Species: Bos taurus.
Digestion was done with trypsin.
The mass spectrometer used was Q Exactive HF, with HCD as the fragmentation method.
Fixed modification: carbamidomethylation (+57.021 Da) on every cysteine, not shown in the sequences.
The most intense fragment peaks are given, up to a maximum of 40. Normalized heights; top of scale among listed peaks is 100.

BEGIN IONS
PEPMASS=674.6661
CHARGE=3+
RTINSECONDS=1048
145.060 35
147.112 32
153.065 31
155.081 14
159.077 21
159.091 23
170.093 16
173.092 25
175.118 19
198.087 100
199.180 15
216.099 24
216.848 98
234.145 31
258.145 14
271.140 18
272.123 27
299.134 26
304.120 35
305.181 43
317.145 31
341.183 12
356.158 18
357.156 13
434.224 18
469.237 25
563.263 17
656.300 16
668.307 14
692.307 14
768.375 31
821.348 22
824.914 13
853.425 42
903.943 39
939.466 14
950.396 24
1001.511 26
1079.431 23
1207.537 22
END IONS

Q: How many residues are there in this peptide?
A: The peptide has 19 residues.

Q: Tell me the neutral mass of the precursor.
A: 2020.976 Da. Working: subtract the proton mass 1.00728 from the m/z, then multiply by 3.

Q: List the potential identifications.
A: GSATGLSLKKEEEEEEASK - 0.99

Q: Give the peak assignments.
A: b3-H2O+ 198.09 | y3+ 305.18 | y15++ 853.43 | y16++ 903.94 | b2+ 145.06 | y1+ 147.11 | y2+ 234.15 | y13++ 768.38 | b4+ 317.15 | b4-H2O+ 299.13 | b6-H2O+ 469.24 | internal AT 173.09 | y8+ 950.40 | b3+ 216.10 | y9+ 1079.43 | y10+ 1207.54 | y7+ 821.35 | internal SA 159.08 | b5-H2O+ 356.16 | y4+ 434.22 | y5+ 563.26 | internal AT-H2O 155.08 | y6+ 692.31 | y17++ 939.47 | y11++ 668.31 | internal KE 258.15 | y14++ 824.91